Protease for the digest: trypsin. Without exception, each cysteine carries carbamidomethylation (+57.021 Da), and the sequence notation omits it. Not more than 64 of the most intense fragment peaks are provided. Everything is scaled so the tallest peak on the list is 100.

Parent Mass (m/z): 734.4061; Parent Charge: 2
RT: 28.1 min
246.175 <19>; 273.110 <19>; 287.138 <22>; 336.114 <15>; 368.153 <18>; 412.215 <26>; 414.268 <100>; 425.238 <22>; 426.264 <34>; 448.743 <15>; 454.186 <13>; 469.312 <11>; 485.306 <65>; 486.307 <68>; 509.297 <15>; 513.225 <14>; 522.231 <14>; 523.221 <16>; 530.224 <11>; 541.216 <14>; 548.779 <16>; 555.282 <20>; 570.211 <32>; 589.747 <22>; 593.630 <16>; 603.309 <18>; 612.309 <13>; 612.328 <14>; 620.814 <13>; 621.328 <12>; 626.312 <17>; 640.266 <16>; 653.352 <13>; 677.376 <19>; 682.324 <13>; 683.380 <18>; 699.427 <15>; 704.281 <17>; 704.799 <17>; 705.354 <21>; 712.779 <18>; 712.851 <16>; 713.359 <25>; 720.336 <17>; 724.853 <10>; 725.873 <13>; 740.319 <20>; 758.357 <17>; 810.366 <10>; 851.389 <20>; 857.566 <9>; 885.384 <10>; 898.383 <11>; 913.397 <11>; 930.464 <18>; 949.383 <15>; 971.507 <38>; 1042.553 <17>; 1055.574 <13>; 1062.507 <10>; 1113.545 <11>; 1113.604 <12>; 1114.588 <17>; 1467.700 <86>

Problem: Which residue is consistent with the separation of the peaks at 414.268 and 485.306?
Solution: The spacing of 71.038 matches alanine (A), whose residue mass is 71.037.

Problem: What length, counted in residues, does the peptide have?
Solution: Peptide length = 15 residues.

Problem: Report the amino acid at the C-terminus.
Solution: That is lysine (K).

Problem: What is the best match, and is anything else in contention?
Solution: LIQAADSNAVAPAVK
ID confidence: firm

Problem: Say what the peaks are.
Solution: y4 = 414.268, b4 = 426.264, y5 = 485.306, y12-NH3^2+ = 548.779, b6 = 612.328, y13^2+ = 621.328, b7-NH3 = 682.324, y10 = 971.507, y11 = 1042.553, y12 = 1113.604

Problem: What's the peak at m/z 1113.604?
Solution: Peak m/z 1113.604 -> y12: the last 12 residues (AADSNAVAPAVK), charge 1+.

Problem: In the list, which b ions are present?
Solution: b4 and b6.